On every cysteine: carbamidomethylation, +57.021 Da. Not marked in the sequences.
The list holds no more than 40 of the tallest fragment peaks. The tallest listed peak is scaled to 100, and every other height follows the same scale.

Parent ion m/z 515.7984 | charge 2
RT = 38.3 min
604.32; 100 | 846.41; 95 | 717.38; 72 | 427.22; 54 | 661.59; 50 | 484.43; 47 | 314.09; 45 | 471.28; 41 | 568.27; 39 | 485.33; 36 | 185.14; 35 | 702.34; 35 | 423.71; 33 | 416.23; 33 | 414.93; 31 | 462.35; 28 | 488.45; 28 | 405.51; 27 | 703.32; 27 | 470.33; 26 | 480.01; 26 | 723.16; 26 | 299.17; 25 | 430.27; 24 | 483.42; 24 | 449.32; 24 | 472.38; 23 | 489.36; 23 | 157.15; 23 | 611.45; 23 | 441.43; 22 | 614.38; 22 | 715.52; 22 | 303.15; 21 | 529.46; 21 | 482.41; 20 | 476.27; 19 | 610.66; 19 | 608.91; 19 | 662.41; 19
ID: AIELSTLQR
Confidence: firm, 99%
Modified residues: none | Precursor mass error: +0.4 ppm | Matched intensity: 38%
Peak labels:
| m/z | ion |
|---|---|
| 604.32 | y5 |
| 846.41 | y7 |
| 717.38 | y6 |
| 427.22 | b4 |
| 314.09 | b3 |
| 185.14 | b2 |
| 423.71 | y7(2+) |
| 416.23 | y3 |
| 157.15 | a2 or y1-H2O |
| 303.15 | y2 |

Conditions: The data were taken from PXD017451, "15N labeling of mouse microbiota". The sample: organism: Mus musculus gut microbiota; material: stool; treatment: 15N-labelled diet; mixture: labelled sample plus unlabelled day 0 reference. Digestion protease: trypsin. Instrument: LTQ Orbitrap Elite (fragmentation by CID). MS2 resolution: low (0.5 m/z tolerance).